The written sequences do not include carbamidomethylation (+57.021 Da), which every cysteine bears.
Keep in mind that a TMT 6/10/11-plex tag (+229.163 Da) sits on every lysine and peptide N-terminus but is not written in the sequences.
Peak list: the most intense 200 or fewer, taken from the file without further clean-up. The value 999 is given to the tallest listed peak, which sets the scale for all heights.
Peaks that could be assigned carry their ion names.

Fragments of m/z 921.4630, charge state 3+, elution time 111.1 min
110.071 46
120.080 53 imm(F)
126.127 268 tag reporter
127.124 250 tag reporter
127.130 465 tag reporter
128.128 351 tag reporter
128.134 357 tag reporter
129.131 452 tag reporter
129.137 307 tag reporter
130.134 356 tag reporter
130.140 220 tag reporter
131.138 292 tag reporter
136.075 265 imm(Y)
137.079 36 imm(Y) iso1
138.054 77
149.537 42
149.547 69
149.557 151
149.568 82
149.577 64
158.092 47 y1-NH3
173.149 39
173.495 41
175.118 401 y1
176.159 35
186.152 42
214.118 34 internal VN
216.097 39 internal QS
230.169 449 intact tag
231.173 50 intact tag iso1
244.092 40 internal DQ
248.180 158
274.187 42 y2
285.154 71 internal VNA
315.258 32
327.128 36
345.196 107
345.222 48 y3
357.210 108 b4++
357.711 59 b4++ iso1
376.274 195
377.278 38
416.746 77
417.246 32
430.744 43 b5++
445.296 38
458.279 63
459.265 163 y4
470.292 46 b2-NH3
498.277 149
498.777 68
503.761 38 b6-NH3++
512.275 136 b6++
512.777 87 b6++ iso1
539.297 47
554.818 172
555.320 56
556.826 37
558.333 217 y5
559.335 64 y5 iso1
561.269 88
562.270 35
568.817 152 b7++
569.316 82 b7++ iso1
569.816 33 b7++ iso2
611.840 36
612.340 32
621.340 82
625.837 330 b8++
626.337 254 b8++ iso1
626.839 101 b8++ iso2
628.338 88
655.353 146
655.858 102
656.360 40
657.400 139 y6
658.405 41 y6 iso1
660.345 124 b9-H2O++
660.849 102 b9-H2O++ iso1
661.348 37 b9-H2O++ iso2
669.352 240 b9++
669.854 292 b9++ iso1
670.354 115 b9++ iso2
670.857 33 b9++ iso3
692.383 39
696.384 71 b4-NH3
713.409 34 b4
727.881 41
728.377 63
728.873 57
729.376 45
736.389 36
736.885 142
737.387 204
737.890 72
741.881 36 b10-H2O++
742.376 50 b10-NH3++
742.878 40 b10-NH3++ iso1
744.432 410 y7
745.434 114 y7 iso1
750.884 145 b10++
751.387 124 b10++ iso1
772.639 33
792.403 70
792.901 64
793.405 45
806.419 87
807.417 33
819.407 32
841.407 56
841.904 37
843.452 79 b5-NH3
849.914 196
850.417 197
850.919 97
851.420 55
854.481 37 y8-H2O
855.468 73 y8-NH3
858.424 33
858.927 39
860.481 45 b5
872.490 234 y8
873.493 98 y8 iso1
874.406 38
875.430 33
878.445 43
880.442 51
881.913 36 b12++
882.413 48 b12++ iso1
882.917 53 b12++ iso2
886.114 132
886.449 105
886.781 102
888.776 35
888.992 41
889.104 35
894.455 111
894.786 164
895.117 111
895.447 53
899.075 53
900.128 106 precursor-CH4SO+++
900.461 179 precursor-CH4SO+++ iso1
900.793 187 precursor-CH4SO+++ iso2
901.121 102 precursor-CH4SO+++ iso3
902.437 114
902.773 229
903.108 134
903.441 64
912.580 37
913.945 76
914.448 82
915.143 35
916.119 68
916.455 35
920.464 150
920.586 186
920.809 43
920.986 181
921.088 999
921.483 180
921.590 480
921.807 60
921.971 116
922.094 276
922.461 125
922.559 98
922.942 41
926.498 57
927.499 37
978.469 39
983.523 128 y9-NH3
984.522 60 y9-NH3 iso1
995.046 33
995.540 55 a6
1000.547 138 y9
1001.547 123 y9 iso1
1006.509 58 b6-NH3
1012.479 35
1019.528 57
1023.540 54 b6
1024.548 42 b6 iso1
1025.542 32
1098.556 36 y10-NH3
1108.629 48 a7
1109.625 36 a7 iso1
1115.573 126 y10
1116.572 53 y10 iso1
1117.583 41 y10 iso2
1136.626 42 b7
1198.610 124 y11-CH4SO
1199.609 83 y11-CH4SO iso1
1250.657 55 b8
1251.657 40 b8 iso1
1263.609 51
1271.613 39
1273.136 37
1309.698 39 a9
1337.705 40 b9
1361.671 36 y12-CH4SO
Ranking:
1. TRPEFYLNSYM[Oxidation]DQQSVVNAVR (prob. 0.99)
Modified residues: oxidation on M11
Calculated monoisotopic mass: 2761.3697 Da
Error: -0.9 ppm
Cleavages seen: 17 of 20

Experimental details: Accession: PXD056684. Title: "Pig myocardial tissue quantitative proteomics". The sample was obtained from Sus scrofa domesticus. Sample details: strain: Large White; material: myocardial tissue. The protease used was trypsin. Mass spectrometer: Orbitrap Fusion. Fragmentation method: HCD.